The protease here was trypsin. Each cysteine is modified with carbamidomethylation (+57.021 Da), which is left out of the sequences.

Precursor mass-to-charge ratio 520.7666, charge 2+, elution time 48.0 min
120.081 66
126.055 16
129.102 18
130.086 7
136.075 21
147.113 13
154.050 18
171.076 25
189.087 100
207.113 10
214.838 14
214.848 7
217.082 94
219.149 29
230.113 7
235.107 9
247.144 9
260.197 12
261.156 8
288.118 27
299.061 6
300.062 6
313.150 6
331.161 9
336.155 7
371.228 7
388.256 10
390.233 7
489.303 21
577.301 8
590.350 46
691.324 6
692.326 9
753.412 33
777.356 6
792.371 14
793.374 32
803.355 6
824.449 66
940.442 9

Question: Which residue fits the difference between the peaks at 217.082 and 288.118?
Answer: Gap of 71.036 observed, consistent with residue mass 71.037 for alanine (A).

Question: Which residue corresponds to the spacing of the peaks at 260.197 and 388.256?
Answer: Observed difference: 128.059. Matching residue: glutamine (Q). Residue mass: 128.059.

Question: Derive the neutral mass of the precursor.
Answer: Take the m/z, subtract 1.00728, multiply what remains by 2, and you get 1039.519 Da.

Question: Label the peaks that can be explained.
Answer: y1 +K (147.11) | y2 +L (260.20) | y3 +Q (388.26) | y4 +T (489.30) | y5 +T (590.35) | y6 +Y (753.41) | y7 +A (824.45) | b2 +SE (217.08) | b3 +A (288.12) | y1-H2O (129.10) | y1-NH3 (130.09) | y3-NH3 (371.23) | a2 (189.09) | internal AY-CO (207.11) | internal TQ (230.11) | internal AY (235.11) | internal TTQ-H2O (313.15) | internal TTQ (331.16) | internal AYT (336.16) | imm(Y) (136.08)

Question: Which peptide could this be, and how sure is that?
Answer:
1. SEAYTTQLK (confidence 0.99)